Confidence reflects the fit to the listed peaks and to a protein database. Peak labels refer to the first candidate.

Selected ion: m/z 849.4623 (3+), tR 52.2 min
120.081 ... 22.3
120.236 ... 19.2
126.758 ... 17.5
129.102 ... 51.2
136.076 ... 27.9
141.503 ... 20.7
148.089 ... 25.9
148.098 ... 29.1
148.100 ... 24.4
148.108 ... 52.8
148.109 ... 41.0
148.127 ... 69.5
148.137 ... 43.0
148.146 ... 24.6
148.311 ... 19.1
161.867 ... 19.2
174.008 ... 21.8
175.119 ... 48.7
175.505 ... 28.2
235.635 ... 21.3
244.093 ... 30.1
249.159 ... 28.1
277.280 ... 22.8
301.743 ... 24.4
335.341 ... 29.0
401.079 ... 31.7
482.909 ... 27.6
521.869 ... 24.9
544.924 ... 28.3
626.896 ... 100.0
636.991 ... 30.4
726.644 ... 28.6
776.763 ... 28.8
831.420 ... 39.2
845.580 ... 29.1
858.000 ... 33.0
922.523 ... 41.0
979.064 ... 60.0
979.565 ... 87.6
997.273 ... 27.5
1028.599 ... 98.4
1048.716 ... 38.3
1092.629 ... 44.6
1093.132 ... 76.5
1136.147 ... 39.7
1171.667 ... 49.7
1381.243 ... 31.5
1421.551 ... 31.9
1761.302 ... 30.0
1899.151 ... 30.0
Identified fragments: y1 (175.119), y12^2 (626.896), y16^2 (858.000), y17^2 (922.523), y18^2 (979.064), y19^2 (1028.599), y21^2 (1092.629), y22^2 (1136.147), y23^2 (1171.667), Imm-F (120.081), y18^2+i (979.565), y21^2+i (1093.132)
ID: GM(+15.99)ASGAVIESFLDKGRGPVATVLVR
Estimated confidence: strong, 90%
Modified residues: oxidation on M2 | Calculated mass: 2545.3686 Da | Mass error: -1.4 ppm | Share of listed intensity explained: 38% | Bonds covered: 9 of 24 | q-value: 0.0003 | Protein's organism: Escherichia coli | Precursor neutral mass: 2545.365 Da | Order taken from the database: G1-M2, G5-A6, S10-D13, K14-V24

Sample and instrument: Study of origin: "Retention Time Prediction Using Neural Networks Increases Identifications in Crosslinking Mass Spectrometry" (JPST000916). The specimen is from Escherichia coli. Experimental condition: material: Fanconi anaemia monoubiquitin ligase complex; extract: SCX fractionation; fraction: SCX 25 to 28. Cleaved with trypsin. Data were collected on Q Exactive.